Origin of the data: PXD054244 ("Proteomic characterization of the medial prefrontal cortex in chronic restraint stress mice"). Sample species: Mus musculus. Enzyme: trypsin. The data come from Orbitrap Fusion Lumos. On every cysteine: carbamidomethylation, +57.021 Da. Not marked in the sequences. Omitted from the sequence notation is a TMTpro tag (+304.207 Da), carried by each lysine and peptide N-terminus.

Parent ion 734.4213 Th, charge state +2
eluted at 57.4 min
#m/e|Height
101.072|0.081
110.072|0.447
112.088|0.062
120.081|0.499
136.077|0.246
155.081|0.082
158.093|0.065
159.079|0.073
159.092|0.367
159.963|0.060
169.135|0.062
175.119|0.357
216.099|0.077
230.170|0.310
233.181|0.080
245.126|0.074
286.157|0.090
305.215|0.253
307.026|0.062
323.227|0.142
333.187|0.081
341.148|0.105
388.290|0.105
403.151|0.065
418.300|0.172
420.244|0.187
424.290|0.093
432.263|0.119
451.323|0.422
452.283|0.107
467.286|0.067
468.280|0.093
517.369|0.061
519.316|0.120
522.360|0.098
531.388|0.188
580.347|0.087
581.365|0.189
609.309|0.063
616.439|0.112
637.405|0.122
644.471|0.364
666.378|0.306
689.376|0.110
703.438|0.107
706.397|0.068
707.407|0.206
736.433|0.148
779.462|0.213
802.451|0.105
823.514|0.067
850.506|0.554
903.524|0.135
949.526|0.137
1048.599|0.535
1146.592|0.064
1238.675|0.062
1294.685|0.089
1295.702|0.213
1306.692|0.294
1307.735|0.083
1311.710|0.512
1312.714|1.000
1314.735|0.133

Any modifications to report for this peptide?
No reportable modification.

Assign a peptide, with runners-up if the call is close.
DVFLAWVASR
Certainty: very high
Other contenders: n/a

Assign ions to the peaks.
b5	850.506
y9	1048.599
Imm-F	120.081
Imm-W	159.092
y1	175.119
b3	666.378
intact tag	305.215
b4	779.462
b1	420.244
y8	949.526
b2	519.316
y4	432.263
y6	689.376
y7	802.451
y3	333.187
y2-NH3	245.126
y1-NH3	158.093
Imm-R-NH3	112.088

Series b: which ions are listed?
b1, b2, b3, b4 and b5.

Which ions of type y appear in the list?
y1, y3, y4, y6, y7, y8 and y9.